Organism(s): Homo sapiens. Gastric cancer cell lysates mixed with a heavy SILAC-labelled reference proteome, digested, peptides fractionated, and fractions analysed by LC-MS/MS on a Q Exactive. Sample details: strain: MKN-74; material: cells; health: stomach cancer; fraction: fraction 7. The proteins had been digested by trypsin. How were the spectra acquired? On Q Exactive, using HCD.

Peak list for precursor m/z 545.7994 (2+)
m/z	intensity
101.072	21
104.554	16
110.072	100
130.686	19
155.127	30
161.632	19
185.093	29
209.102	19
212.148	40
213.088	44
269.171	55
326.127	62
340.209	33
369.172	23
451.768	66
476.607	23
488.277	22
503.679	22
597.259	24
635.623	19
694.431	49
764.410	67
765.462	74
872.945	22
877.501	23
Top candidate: MGHAGAIIAGGK[+8.0142] - very strong, 99%
Modifications: a heavy SILAC label on K12
Monoisotopic mass: 1089.5844 Da
Bond coverage: 7 of 11
Protein: Succinate--CoA ligase [ADP/GDP-forming] subunit alpha, mitochondrial (SUCLG1, P53597)
Taxon: Homo sapiens
Neutral mass: 1089.584 Da
Labelled peaks: imm H (110.072), y1 (155.127), internal HA (209.102), y2 (212.148), y3 (269.171), b3 (326.127), y4 (340.209), y10^2 (451.768), y8 (694.431), y9 (765.462)